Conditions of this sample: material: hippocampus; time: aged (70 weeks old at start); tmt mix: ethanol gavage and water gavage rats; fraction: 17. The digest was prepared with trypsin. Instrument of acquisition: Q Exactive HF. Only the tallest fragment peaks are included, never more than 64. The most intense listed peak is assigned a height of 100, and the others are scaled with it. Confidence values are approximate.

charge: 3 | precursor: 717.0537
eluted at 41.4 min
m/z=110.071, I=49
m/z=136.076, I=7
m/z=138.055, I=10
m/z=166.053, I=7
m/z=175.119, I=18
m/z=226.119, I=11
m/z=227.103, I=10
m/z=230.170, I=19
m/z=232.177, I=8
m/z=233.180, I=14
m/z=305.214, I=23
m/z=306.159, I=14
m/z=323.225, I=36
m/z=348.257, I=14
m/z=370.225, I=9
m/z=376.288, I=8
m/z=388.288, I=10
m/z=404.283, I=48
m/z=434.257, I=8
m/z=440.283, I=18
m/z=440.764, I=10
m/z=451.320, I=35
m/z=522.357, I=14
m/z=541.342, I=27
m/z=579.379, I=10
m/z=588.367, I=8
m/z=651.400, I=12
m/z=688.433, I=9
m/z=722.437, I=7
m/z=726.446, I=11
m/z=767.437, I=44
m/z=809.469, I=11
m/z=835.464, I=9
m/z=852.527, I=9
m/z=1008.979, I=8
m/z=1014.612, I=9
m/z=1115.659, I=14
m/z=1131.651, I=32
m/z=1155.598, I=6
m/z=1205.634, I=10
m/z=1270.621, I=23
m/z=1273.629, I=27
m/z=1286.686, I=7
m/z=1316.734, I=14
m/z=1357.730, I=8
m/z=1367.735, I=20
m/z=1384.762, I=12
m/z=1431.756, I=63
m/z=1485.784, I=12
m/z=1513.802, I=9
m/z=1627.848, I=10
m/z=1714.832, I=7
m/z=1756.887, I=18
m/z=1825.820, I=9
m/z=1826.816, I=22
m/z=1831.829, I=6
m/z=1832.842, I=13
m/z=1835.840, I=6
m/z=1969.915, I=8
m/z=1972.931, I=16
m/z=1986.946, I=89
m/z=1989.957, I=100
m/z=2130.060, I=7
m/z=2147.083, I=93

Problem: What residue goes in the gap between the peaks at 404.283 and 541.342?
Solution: The distance between the peaks is 137.059, which fits the residue mass of histidine (H), 137.059.

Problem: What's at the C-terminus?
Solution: Residue: lysine (K).

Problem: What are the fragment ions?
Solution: immonium H (110.071); cleaved tag (305.214); a1 (376.288); b1 (404.283); b5^2 (440.764); y1 (451.320); y2 (522.357); b2 (541.342); y3 (651.400); y4 (722.437); b4 (767.437); y5 (809.469); y9-64 (1205.634)

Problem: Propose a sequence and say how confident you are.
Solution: [TMTpro]-VHPEIPESM[Oxidation]SAEAK[TMTpro] (0.99)